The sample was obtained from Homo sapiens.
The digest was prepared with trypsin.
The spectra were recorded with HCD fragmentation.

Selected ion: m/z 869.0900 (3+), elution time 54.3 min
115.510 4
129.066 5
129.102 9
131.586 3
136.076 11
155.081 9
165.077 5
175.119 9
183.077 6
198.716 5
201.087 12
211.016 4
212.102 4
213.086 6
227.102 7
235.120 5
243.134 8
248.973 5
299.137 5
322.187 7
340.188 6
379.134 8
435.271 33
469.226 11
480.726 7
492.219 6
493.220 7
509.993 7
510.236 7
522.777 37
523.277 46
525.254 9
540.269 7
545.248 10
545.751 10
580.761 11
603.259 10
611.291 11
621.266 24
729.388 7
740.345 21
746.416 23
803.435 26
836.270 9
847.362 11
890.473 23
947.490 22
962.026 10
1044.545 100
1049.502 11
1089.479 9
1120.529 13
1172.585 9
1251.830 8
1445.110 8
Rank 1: (carb)-HQNSLPELEAAEAGAPGSGPVDLFR
Assignment confidence: highly likely
Mods: carbamylation on the N-terminus
Formula: C112H173N33O39
Calculated mass: 2604.2568 Da
Precursor mass error: -3.3 ppm
Matched intensity: 58%
Bond coverage: 8 of 24
Neutral mass: 2604.248 Da
Interpreted peaks: int AG 129.066, int PG 155.081, y1+ 175.119, int EA-H2O 183.077, int EA 201.087, int PE 227.102, int EL 243.134, int PGSG 299.137, y2+ 322.187, int LPE 340.188, y3+ 435.271, int PELE 469.226, y10++ 522.777, y10++ isotope 523.277, int PELEA 540.269, y6-NH3+ 729.388, y6+ 746.416, y7+ 803.435, y8+ 890.473, y9+ 947.490, y10+ 1044.545